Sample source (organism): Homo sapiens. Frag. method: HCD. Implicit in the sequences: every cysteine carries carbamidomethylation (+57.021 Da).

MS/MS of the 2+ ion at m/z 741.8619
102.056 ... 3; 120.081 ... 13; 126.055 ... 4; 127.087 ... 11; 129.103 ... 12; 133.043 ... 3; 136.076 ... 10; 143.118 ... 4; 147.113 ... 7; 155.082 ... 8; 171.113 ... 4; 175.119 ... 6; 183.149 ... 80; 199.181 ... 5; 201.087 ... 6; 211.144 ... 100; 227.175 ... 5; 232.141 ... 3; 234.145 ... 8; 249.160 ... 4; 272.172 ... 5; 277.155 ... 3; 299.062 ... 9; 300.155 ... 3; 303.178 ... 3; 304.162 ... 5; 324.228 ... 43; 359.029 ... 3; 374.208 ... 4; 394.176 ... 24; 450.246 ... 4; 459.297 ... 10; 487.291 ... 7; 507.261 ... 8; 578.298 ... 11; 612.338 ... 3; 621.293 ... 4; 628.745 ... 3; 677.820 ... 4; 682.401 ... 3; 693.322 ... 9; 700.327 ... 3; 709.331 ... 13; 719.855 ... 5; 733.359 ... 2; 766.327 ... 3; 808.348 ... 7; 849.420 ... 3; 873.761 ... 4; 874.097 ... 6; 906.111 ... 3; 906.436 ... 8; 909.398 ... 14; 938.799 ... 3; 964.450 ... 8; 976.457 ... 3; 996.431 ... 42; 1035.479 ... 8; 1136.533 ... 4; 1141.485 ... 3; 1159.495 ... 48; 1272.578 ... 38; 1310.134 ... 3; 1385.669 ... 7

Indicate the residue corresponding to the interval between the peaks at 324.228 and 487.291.
The gap is 163.063, which matches tyrosine (Y), residue mass 163.063.

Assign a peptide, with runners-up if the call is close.
PLLYSTDDAICSK (confidence 0.99)

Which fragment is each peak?
y1-H2O = 129.10 | immonium C(cam) = 133.04 | immonium Y = 136.08 | y1 = 147.11 | a2 = 183.15 | internal LL-CO = 199.18 | b2 = 211.14 | internal LL = 227.18 | y2 = 234.15 | internal LY-CO = 249.16 | internal LY = 277.16 | internal DAI = 300.16 | b3 = 324.23 | y3 = 394.18 | a4 = 459.30 | b4 = 487.29 | y4 = 507.26 | y5 = 578.30 | y6 = 693.32 | y7 = 808.35 | y8 = 909.40 | b9 = 976.46 | y9 = 996.43 | y10-H2O = 1141.49 | y10 = 1159.50 | y11 = 1272.58 | y12 = 1385.67

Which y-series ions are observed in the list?
y1, y2, y3, y4, y5, y6, y7, y8, y9, y10, y11 and y12.

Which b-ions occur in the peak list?
b2, b3, b4 and b9.

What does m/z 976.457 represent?
m/z 976.457 = b9; the first 9 residues (PLLYSTDDA), charge 1+.